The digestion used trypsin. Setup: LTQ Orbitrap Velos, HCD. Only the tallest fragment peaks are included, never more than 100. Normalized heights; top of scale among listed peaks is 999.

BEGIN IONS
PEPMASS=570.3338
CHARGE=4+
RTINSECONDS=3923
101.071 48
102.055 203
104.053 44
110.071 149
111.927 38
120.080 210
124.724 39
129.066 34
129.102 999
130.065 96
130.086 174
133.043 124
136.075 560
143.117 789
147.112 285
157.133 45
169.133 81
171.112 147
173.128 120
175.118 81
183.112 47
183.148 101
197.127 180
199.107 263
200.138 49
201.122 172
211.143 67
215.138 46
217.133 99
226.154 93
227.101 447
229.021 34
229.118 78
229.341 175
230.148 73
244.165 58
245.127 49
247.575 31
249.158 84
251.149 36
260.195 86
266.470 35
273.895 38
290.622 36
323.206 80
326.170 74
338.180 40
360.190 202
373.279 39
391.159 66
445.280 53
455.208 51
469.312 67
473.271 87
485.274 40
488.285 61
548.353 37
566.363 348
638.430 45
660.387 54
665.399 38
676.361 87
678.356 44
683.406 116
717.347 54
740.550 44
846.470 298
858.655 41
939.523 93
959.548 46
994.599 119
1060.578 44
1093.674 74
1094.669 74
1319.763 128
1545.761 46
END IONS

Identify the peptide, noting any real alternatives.
GISTKPVYIPEVELNHKLIK
Confidence: confident, 99%
Runners-up: none in contention

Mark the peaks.
imm E 102.055
imm H 110.071
y1-H2O 129.102
y1-NH3 130.086
imm Y 136.075
a2 143.117
y1 147.112
b2 171.112
a3 230.148
y2 260.195
internal PEV 326.170
internal PVY 360.190
y3 373.279
internal PEVE 455.208
internal PVYI 473.271
internal KPVY 488.285
y5 638.430
y11++ 660.387
b7-H2O 665.399
b7 683.406
b8 846.470
b9 959.548
y8 994.599
y9 1093.674
y9 isotope 1094.669
y11 1319.763

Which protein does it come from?
E3 ubiquitin/ISG15 ligase TRIM25 (TRIM25, Q14258), residues 316 to 335.

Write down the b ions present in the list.
b2, b7, b8 and b9.

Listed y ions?
y1, y2, y3, y5, y8, y9 and y11.

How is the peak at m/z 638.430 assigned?
At m/z 638.430: y5, corresponding to the last 5 residues (HKLIK), charge 1+.